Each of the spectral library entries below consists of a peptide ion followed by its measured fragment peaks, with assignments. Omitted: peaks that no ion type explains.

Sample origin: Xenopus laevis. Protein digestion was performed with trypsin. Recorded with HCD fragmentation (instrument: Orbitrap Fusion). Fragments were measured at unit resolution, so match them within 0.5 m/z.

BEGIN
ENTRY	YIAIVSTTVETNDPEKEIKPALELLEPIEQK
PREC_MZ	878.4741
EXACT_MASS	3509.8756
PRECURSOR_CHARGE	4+
idx,Ion m/z,Relative,label
1,129.14,38.09,y1-H2O+
2,136.03,78.96,imm. Y
3,147.10,14.64,y1+
4,249.10,100.00,a2+
5,277.11,62.40,b2+
6,348.16,56.20,b3+
7,404.26,19.56,y3+
8,461.27,14.21,b4+
9,560.34,10.70,b5+
10,597.27,10.83,y5-NH3+
11,614.26,40.41,y5+
12,615.36,14.88,y5+ isotope
13,690.42,13.89,y12++
14,754.63,12.73,y13++
15,856.54,14.18,y7+
16,1017.79,22.30,y27+++
17,1055.44,22.14,y28+++
18,1079.21,18.24,y29+++
19,1109.94,22.41,y19++
20,1167.28,12.85,y20++
21,1282.39,26.17,y22++
22,1379.87,28.88,y12+
23,1380.81,19.78,y12+ isotope
24,1432.91,11.61,y25++
25,1525.86,9.41,y27++
26,1620.97,3.22,y14+
END
P(correct): 98%

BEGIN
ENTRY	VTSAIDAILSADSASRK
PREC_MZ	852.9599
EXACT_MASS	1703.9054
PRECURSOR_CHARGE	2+
idx,Ion m/z,Relative,label
1,129.08,100.00,y1-H2O+
2,147.04,20.29,y1+
3,201.13,12.11,b2+
4,341.18,15.41,b4-H2O+
5,359.13,19.14,b4+
6,373.20,11.70,y3-NH3+
7,472.33,10.69,b5+
8,548.28,12.90,y5+
9,640.33,12.01,b7-H2O+
10,658.32,15.97,b7+
11,663.30,13.57,y6+
12,734.30,16.09,y7+
13,771.34,12.54,b8+
14,803.50,20.77,y16++
15,821.41,41.26,y8+
16,843.94,26.69,prec-H2O++
17,934.44,43.18,y9+
18,935.43,17.02,y9+ isotope
19,1047.58,21.34,y10+
20,1048.57,7.72,y10+ isotope
21,1118.58,18.39,y11+
22,1119.61,12.30,y11+ isotope
23,1233.66,45.59,y12+
24,1234.74,33.14,y12+ isotope
25,1346.77,14.42,y13+
26,1347.75,12.80,y13+ isotope
27,1504.88,2.73,y15+
28,1558.71,3.02,b16+
END
P(correct): 99%